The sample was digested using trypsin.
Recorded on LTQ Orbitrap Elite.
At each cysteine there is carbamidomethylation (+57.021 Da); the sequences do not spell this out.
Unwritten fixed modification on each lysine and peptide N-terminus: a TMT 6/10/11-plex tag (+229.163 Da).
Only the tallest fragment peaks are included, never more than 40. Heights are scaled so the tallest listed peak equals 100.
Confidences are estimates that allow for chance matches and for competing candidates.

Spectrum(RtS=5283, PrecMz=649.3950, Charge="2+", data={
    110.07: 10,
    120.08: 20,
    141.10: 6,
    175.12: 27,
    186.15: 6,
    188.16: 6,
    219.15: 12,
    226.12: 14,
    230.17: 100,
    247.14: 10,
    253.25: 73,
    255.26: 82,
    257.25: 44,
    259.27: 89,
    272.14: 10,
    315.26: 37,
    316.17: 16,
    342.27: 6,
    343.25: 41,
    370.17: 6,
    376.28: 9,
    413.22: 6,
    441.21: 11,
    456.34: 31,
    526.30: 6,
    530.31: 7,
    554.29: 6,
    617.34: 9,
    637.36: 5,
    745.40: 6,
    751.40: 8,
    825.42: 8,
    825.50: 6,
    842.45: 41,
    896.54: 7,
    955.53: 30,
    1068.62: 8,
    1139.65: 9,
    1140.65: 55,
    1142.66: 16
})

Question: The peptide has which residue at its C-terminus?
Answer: R (arginine).

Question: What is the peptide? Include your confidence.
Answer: ILPQSGAINR
Est. probability: 0.99
Alternatives: n/a

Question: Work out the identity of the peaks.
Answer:
175.12	y(1)
230.17	whole tag
272.14	y(2)-17
315.26	a(1)
343.25	b(1)
370.17	int(PQSG)
413.22	y(8)-17^2
441.21	int(PQSGA)
456.34	b(2)
530.31	y(5)
554.29	int(PQSGAI)
617.34	y(6)
745.40	y(7)
825.42	y(8)-17
825.50	b(6)
842.45	y(8)
896.54	b(7)
955.53	y(9)

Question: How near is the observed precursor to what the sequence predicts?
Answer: Compared with the calculated m/z (649.3931), the error amounts to +2.9 ppm.

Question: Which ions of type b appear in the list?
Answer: b1, b2, b6 and b7.

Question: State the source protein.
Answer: Prostaglandin-H2 D-isomerase / glutathione transferase (MGAL_10B028789, A0A8B6DM93), residues 27 to 36.